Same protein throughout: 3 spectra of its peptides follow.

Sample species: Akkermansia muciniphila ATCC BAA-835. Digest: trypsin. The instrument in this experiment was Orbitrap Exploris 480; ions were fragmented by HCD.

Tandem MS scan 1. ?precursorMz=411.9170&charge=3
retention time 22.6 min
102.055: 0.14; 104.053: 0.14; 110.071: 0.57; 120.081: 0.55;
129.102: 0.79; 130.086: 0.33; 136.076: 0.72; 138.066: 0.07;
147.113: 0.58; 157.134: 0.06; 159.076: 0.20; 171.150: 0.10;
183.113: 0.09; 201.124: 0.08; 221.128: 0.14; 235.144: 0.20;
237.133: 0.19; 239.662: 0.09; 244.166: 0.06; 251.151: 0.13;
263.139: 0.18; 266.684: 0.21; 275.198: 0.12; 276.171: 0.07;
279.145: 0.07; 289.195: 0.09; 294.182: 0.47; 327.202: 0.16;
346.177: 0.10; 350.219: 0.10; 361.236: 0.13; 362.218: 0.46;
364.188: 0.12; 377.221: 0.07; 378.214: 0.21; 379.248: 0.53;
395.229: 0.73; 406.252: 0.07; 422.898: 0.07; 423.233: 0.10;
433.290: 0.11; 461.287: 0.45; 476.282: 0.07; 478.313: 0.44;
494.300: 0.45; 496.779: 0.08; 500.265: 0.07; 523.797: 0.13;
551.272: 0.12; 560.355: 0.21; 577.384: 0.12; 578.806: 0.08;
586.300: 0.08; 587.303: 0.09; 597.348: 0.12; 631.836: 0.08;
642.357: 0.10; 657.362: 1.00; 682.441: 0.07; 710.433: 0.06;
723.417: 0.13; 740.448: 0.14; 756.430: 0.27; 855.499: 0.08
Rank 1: KLHVVYVTFK
Chance of being right: 0.99
Close rivals: none
Peak annotations: 147.11 -> y1, 294.18 -> y2, 395.23 -> y3, 494.30 -> y4, 657.36 -> y5, 756.43 -> y6, 855.50 -> y7, 496.78 -> y8 2+, 379.25 -> b3, 478.31 -> b4, 239.66 -> b4 2+, 577.38 -> b5, 289.20 -> b5 2+, 740.45 -> b6, 129.10 -> y1-H2O, 130.09 -> y1-NH3, 276.17 -> y2-H2O, 377.22 -> y3-H2O, 476.28 -> y4-H2O, 361.24 -> b3-H2O, 362.22 -> b3-NH3, 461.29 -> b4-NH3, 560.36 -> b5-NH3, 723.42 -> b6-NH3, 183.11 -> VT-H2O internal, 201.12 -> VT internal, 235.14 -> VY-CO internal, 237.13 -> HV internal, 251.15 -> LH internal, 263.14 -> VY internal, 346.18 -> YVT-H2O internal, 350.22 -> LHV internal, 364.19 -> YVT internal, 110.07 -> imm(H), 120.08 -> imm(F), 136.08 -> imm(Y)

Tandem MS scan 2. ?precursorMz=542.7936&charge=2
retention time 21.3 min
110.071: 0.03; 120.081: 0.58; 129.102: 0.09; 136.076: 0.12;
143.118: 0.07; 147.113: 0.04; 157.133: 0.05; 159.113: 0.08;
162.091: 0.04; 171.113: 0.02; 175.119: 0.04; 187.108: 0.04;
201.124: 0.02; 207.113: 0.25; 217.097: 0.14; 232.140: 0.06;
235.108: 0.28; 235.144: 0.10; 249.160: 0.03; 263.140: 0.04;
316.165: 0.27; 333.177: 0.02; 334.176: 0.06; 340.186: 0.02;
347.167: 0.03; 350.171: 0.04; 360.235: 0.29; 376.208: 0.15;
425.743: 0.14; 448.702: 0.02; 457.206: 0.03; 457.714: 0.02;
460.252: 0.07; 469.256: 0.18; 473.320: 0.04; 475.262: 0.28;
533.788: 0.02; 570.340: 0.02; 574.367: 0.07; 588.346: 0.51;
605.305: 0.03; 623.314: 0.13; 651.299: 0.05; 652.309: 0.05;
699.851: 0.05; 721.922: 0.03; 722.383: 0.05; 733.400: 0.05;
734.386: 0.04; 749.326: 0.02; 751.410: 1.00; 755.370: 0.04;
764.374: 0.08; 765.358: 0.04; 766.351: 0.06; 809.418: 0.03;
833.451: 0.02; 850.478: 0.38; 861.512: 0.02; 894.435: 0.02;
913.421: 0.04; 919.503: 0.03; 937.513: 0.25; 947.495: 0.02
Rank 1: FSVYLDGRK
Chance of being right: 0.99
Close rivals: none
Peak annotations: 147.11 -> y1, 360.24 -> y3, 475.26 -> y4, 588.35 -> y5, 751.41 -> y6, 376.21 -> y6 2+, 850.48 -> y7, 425.74 -> y7 2+, 937.51 -> y8, 469.26 -> y8 2+, 235.11 -> b2, 334.18 -> b3, 129.10 -> y1-H2O, 570.34 -> y5-H2O, 733.40 -> y6-H2O, 734.39 -> y6-NH3, 833.45 -> y7-NH3, 919.50 -> y8-H2O, 460.25 -> y8-H2O 2+, 217.10 -> b2-H2O, 316.17 -> b3-H2O, 207.11 -> a2, 533.79 -> p-H2O 2+, 159.11 -> SV-CO internal, 187.11 -> SV internal, 235.14 -> VY-CO internal, 263.14 -> VY internal, 350.17 -> SVY internal, 120.08 -> imm(F), 136.08 -> imm(Y)

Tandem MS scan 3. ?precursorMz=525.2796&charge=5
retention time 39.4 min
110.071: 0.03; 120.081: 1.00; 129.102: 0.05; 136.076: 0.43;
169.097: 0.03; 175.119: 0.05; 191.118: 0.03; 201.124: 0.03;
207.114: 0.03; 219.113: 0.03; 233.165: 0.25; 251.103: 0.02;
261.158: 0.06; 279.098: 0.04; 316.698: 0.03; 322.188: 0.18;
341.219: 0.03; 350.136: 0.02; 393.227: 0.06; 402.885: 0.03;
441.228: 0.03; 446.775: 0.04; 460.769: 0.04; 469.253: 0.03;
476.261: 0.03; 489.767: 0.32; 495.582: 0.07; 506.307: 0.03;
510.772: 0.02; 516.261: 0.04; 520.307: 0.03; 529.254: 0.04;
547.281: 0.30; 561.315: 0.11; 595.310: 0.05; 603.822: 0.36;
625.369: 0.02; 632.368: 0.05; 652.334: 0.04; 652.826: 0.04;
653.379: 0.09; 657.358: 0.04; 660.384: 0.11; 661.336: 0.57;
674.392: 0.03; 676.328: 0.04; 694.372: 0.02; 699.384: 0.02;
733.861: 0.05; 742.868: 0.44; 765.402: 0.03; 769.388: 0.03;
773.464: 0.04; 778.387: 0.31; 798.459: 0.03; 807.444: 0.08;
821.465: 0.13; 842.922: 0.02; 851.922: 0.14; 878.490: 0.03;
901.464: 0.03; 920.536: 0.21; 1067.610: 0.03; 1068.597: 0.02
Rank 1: FILAHAPAVFAYDLDGRWKEFR
Chance of being right: 0.99
Close rivals: none
Peak annotations: 175.12 -> y1, 322.19 -> y2, 765.40 -> y5, 489.77 -> y7 2+, 547.28 -> y8 2+, 603.82 -> y9 2+, 402.89 -> y9 3+, 661.34 -> y10 2+, 441.23 -> y10 3+, 742.87 -> y11 2+, 495.58 -> y11 3+, 778.39 -> y12 2+, 851.92 -> y13 2+, 261.16 -> b2, 653.38 -> b6, 821.47 -> b8, 920.54 -> b9, 460.77 -> b9 2+, 1067.61 -> b10, 561.32 -> y4-H2O, 595.31 -> y9-NH3 2+, 652.33 -> y10-H2O 2+, 652.83 -> y10-NH3 2+, 733.86 -> y11-H2O 2+, 769.39 -> y12-H2O 2+, 842.92 -> y13-H2O 2+, 233.17 -> a2, 169.10 -> AP internal, 191.12 -> FA-CO internal, 219.11 -> FA internal, 251.10 -> YD-CO internal, 279.10 -> YD internal, 350.14 -> AYD internal, 393.23 -> LAHA internal, 110.07 -> imm(H), 120.08 -> imm(F), 136.08 -> imm(Y)

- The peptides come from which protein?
  Glycosyl hydrolase family 98 putative carbohydrate binding module (Amuc_1438, B2UKY7).

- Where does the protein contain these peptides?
  KLHVVYVTFK (85-94), FILAHAPAVFAYDLDGRWKEFR (545-566), FSVYLDGRK (581-589).

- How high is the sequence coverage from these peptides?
  41 out of 639 residues (6%).